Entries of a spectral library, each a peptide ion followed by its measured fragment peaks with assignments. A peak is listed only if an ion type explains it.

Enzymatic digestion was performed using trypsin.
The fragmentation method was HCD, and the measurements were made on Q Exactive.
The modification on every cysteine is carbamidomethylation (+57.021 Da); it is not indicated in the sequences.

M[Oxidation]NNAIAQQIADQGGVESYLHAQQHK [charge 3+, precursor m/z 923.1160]
- MZ 110.07 INT 11.9 [imm. H]
- MZ 129.10 INT 9.8 [y1-H2O]
- MZ 147.11 INT 9.2 [y1]
- MZ 186.09 INT 11.9 [int(NA)]
- MZ 200.10 INT 9.0 [int(AQ)]
- MZ 245.06 INT 9.3 [b2-NH3]
- MZ 257.13 INT 12.1 [int(QQ)]
- MZ 262.09 INT 43.1 [b2]
- MZ 266.16 INT 10.6 [y2-H2O]
- MZ 284.17 INT 15.7 [y2]
- MZ 312.13 INT 7.7 [b3-CH4SO]
- MZ 328.16 INT 18.8 [int(AQQ)]
- MZ 359.10 INT 17.2 [b3-NH3]
- MZ 376.13 INT 36.7 [b3]
- MZ 383.17 INT 11.0 [b4-CH4SO]
- MZ 430.14 INT 16.6 [b4-NH3]
- MZ 441.24 INT 8.9 [int(IAQQ)]
- MZ 447.16 INT 100.0 [b4]
- MZ 532.25 INT 10.6 [a5]
- MZ 540.29 INT 8.2 [y4]
- MZ 543.22 INT 10.0 [b5-NH3]
- MZ 560.25 INT 14.0 [b5]
- MZ 611.32 INT 22.3 [y5]
- MZ 727.36 INT 10.9 [y13(2+)]
- MZ 748.39 INT 35.2 [y6]
- MZ 782.88 INT 10.2 [y14-NH3(2+)]
- MZ 861.46 INT 20.3 [y7]
- MZ 884.42 INT 9.8 [y16(2+)]
- MZ 884.92 INT 11.7 [y16(2+) isotope]
- MZ 940.97 INT 15.1 [y17(2+)]
- MZ 996.48 INT 18.2 [y18-NH3(2+)]
- MZ 1024.52 INT 9.4 [y8]
- MZ 1060.51 INT 16.3 [y19-NH3(2+)]
- MZ 1069.02 INT 10.0 [y19(2+)]
- MZ 1095.53 INT 10.9 [y20-H2O(2+)]
- MZ 1104.55 INT 34.3 [y20(2+)]
- MZ 1111.56 INT 17.1 [y9]
- MZ 1152.56 INT 7.9 [y21-NH3(2+)]
- MZ 1161.08 INT 12.9 [y21(2+)]
- MZ 1240.60 INT 15.7 [y10]
- MZ 1396.68 INT 8.5 [y12]
- MZ 1453.71 INT 17.6 [y13]
- MZ 1767.82 INT 11.2 [y16]
Certainty: very high, 99%

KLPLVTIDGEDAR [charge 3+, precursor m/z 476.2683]
- MZ 158.09 INT 8.1 [y1-NH3]
- MZ 159.08 INT 6.5 [int(GE-CO)]
- MZ 173.13 INT 8.3 [int(VT-CO)]
- MZ 175.12 INT 24.9 [y1]
- MZ 183.15 INT 18.4 [int(LP-CO)]
- MZ 187.07 INT 7.7 [int(GE)]
- MZ 187.14 INT 34.9 [int(TI-CO)]
- MZ 197.13 INT 9.1 [int(TI-H2O)]
- MZ 201.12 INT 9.4 [int(VT)]
- MZ 211.14 INT 39.3 [int(LP)]
- MZ 215.14 INT 8.9 [int(TI)]
- MZ 246.16 INT 100.0 [y2]
- MZ 302.10 INT 4.9 [int(DGE)]
- MZ 310.21 INT 35.9 [int(PLV)]
- MZ 317.72 INT 5.4 [b6-H2O(2+)]
- MZ 324.23 INT 4.7 [int(LPL)]
- MZ 330.17 INT 4.4 [int(TID)]
- MZ 344.16 INT 5.6 [y3-NH3]
- MZ 361.18 INT 18.4 [y3]
- MZ 411.26 INT 18.6 [int(PLVT)]
- MZ 435.29 INT 6.1 [b4-NH3]
- MZ 452.32 INT 15.4 [b4]
- MZ 490.23 INT 5.8 [y4]
- MZ 523.39 INT 9.7 [a5]
- MZ 534.36 INT 7.8 [b5-NH3]
- MZ 547.25 INT 71.8 [y5]
- MZ 551.39 INT 14.7 [b5]
- MZ 624.44 INT 7.9 [a6]
- MZ 634.43 INT 18.6 [b6-H2O]
- MZ 644.26 INT 10.7 [y6-H2O]
- MZ 652.44 INT 13.4 [b6]
- MZ 662.27 INT 93.7 [y6]
- MZ 757.34 INT 4.5 [y7-H2O]
- MZ 775.36 INT 16.7 [y7]
- MZ 876.41 INT 8.8 [y8]
Certainty: very high, 99%

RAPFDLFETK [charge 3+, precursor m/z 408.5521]
- MZ 112.09 INT 6.6 [imm. R-NH3]
- MZ 120.08 INT 77.7 [imm. F]
- MZ 129.10 INT 43.6 [y1-H2O]
- MZ 130.09 INT 13.3 [y1-NH3]
- MZ 147.11 INT 26.3 [y1]
- MZ 163.10 INT 10.1 [b3(2+)]
- MZ 200.15 INT 16.8 [a2]
- MZ 211.12 INT 6.6 [b2-NH3]
- MZ 228.14 INT 100.0 [b2]
- MZ 230.15 INT 13.4 [y2-H2O]
- MZ 248.16 INT 53.5 [y2]
- MZ 249.12 INT 15.9 [int(FE-CO)]
- MZ 277.12 INT 23.4 [int(FE)]
- MZ 325.20 INT 15.4 [b3]
- MZ 359.19 INT 24.9 [y3-H2O]
- MZ 360.15 INT 8.2 [int(PFD)]
- MZ 444.27 INT 20.0 [a4]
- MZ 472.27 INT 25.2 [b4]
- MZ 524.27 INT 45.7 [y4]
- MZ 570.26 INT 6.2 [b5-NH3]
- MZ 587.29 INT 91.0 [b5]
- MZ 637.35 INT 9.6 [y5]
- MZ 752.39 INT 9.2 [y6]
Certainty: very high, 99%

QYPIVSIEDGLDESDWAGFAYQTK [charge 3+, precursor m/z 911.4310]
- MZ 120.08 INT 21.3 [imm. F]
- MZ 129.10 INT 15.2 [y1-H2O]
- MZ 130.09 INT 8.2 [y1-NH3]
- MZ 136.08 INT 21.4 [imm. Y]
- MZ 147.11 INT 17.2 [y1]
- MZ 159.09 INT 100.0 [imm. W]
- MZ 183.15 INT 19.0 [int(PI-CO)]
- MZ 201.12 INT 7.6 [int(SI)]
- MZ 211.14 INT 17.2 [int(PI)]
- MZ 217.08 INT 5.2 [int(ES)]
- MZ 245.08 INT 18.9 [int(ED)]
- MZ 248.16 INT 23.8 [y2]
- MZ 264.13 INT 22.1 [a2]
- MZ 274.12 INT 13.4 [b2-H2O]
- MZ 276.13 INT 13.7 [int(AGF)]
- MZ 286.14 INT 8.2 [int(DGL)]
- MZ 292.13 INT 20.8 [b2]
- MZ 302.11 INT 5.5 [int(DW)]
- MZ 310.21 INT 17.2 [int(PIV)]
- MZ 358.21 INT 13.2 [y3-H2O]
- MZ 359.19 INT 15.7 [y3-NH3]
- MZ 363.16 INT 5.4 [int(AYQ)]
- MZ 372.15 INT 12.4 [b3-NH3]
- MZ 376.22 INT 20.5 [y3]
- MZ 389.18 INT 7.1 [b3]
- MZ 397.24 INT 7.1 [int(PIVS)]
- MZ 401.16 INT 6.9 [int(DGLD)]
- MZ 484.26 INT 6.2 [b4-H2O]
- MZ 485.24 INT 16.2 [b4-NH3]
- MZ 502.27 INT 6.2 [b4]
- MZ 539.28 INT 32.3 [y4]
- MZ 584.31 INT 13.1 [b5-NH3]
- MZ 610.32 INT 30.2 [y5]
- MZ 639.37 INT 6.3 [int(PIVSIE)]
- MZ 670.35 INT 5.6 [b6-H2O]
- MZ 671.34 INT 5.2 [b6-NH3]
- MZ 688.36 INT 6.9 [b6]
- MZ 757.39 INT 18.0 [y6]
- MZ 814.41 INT 73.2 [y7]
- MZ 885.45 INT 44.5 [y8]
- MZ 1071.52 INT 16.5 [y9]
- MZ 1186.56 INT 10.5 [y10]
- MZ 1273.59 INT 11.2 [y11]
Certainty: very high, 99%